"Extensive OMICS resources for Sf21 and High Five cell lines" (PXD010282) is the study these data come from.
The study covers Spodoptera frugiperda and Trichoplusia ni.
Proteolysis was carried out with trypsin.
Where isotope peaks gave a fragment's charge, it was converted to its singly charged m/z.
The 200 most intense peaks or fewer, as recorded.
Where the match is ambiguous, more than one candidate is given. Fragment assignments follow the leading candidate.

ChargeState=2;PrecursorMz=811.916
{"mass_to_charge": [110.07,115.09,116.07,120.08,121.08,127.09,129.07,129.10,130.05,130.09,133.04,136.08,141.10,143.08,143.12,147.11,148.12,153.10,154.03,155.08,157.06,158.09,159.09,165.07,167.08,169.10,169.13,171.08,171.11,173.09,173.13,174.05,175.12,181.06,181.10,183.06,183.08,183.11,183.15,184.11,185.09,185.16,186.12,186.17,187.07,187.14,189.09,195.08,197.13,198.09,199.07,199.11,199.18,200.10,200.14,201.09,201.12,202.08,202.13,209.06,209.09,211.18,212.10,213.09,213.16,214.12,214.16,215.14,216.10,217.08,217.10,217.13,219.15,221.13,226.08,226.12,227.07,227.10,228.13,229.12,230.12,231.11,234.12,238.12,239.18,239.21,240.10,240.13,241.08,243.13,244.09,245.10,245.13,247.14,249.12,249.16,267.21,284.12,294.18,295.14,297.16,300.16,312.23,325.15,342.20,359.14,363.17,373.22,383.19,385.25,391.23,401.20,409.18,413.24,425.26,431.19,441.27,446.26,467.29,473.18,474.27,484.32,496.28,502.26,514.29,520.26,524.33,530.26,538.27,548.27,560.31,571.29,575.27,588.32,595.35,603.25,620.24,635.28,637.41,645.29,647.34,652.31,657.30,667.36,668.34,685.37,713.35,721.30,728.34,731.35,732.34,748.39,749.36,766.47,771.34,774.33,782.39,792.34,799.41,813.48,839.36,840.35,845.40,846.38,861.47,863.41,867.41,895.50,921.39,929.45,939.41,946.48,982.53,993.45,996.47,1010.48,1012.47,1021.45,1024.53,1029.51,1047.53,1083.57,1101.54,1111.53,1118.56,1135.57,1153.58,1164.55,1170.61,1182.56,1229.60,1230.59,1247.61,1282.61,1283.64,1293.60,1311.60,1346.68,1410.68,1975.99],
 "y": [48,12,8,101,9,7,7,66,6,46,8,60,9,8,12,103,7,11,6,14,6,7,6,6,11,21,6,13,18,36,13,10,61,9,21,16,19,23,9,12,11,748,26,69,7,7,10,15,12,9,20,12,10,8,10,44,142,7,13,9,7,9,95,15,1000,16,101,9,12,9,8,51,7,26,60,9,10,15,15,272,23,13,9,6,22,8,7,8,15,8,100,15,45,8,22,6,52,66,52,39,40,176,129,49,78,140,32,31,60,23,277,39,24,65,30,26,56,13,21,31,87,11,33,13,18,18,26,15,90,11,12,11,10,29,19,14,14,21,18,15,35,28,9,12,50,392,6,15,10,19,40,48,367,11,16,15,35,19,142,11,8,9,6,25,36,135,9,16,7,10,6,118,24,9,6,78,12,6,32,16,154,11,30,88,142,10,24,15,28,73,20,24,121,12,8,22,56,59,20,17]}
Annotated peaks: 147.11 is y1 +K, 294.18 is y2 +F, 391.23 is y3 +P, 538.27 is y4 +M(ox), 652.31 is y5 +N, 749.36 is y6 +P, 863.41 is y7 +N, 1010.48 is y8 +F, 1111.53 is y9 +T, 1182.56 is y10 +A, 1311.60 is y11 +E, 1410.68 is y12 +V, 213.16 is b2 +VL, 312.23 is b3 +V, 441.27 is b4 +E, 129.10 is y1-H2O, 130.09 is y1-NH3, 373.22 is y3-H2O, 474.27 is y4-CH4SO, 588.32 is y5-CH4SO, 635.28 is y5-NH3, 685.37 is y6-CH4SO, 732.34 is y6-NH3, 799.41 is y7-CH4SO, 846.38 is y7-NH3, 946.48 is y8-CH4SO, 993.45 is y8-NH3, 1047.53 is y9-CH4SO, 1118.56 is y10-CH4SO, 1164.55 is y10-H2O, 1247.61 is y11-CH4SO, 1293.60 is y11-H2O, 1346.68 is y12-CH4SO, 595.35 is b6-H2O, 185.16 is a2, 155.08 is internal AT-H2O, 173.09 is internal AT, 183.08 is internal EA-H2O, 184.11 is internal NP-CO, 201.09 is internal EA, 201.12 is internal VE-CO, 212.10 is internal NP, 217.10 is internal M(ox)P-CO, 217.13 is internal PF-CO, 221.13 is internal TF-CO, 229.12 is internal VE, 231.11 is internal TF-H2O, 245.10 is internal M(ox)P, 245.13 is internal PF, 249.12 is internal TF, 300.16 is internal VEA, 342.20 is internal LVE, 359.14 is internal PNM(ox), 363.17 is internal TFN, 401.20 is internal VEAT, 413.24 is internal LVEA, 120.08 is F immonium, 121.08 is F immonium isotope, 148.12 is y1 isotope, 186.17 is a2 isotope, 202.13 is internal VE-CO isotope, 214.16 is b2 isotope, 230.12 is internal VE isotope
Shortlist:
* VLVEATFNPNM(ox)PFK | firm
Modified residues: oxidation on M11
Monoisotopic mass: 1621.8174 Da
Explained intensity: 73%
Precursor neutral mass: 1621.817 Da
Order not fixed by the main ion series: V1-L2